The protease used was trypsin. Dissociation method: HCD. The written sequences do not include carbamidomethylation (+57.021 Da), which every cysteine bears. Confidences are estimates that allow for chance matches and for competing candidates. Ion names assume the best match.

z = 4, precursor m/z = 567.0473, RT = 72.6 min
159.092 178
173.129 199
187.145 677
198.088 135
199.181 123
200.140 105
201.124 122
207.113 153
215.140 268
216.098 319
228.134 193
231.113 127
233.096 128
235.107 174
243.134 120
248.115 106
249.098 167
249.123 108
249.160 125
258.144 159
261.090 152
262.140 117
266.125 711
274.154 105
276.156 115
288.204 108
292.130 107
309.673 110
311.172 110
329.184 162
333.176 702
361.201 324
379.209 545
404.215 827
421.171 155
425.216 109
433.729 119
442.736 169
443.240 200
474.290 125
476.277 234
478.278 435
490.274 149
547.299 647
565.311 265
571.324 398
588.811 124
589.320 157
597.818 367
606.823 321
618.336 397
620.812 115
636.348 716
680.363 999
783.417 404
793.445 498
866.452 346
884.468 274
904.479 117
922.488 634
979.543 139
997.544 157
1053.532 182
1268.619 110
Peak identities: y6 at 680.363; y4 at 404.215; b6 at 636.348; b2 at 266.125; y3 at 333.176; int TL-CO at 187.145; b5-H2O at 547.299; y8 at 922.488; b3 at 379.209; y7 at 793.445; b4 at 478.278; b7 at 783.417; b6-H2O at 618.336; b11-H2O++ at 597.818; b8-H2O at 866.452; b3-H2O at 361.201; b11++ at 606.823; int NT at 216.098; b8 at 884.468; int TL at 215.140; b5 at 565.311; int LN at 228.134; y9 at 1053.532; int YA at 235.107; b8++ at 442.736; b2-NH3 at 249.098; int TLN at 329.184; y2-H2O at 258.144; b9 at 997.544; int YAGE at 421.171; int YA-CO at 207.113; int ME at 261.090; b9-H2O++ at 490.274; b9-H2O at 979.543; int NT-H2O at 198.088; int TM at 233.096; int FT-H2O at 231.113; int EL at 243.134; b8-H2O++ at 433.729; y8-H2O at 904.479; y2 at 276.156; y11 at 1268.619; b6-H2O++ at 309.673; int TLN-H2O at 311.172; int FT at 249.123; int YAG at 292.130; b2-H2O at 248.115; int LN-CO at 200.140; b5-H2O++ at 274.154
Proposed sequence: HQLVSAFTLNTMELIYAGEK
ID confidence: secure, 99%
Other possibilities: none
Modifications: none; Chemical formula: C102H161N25O31S; Calculated mass: 2264.1511 Da; Precursor error: +4.0 ppm; Intensity explained: 86%; Bond coverage: 15 of 19; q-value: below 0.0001; Neutral mass: 2264.160 Da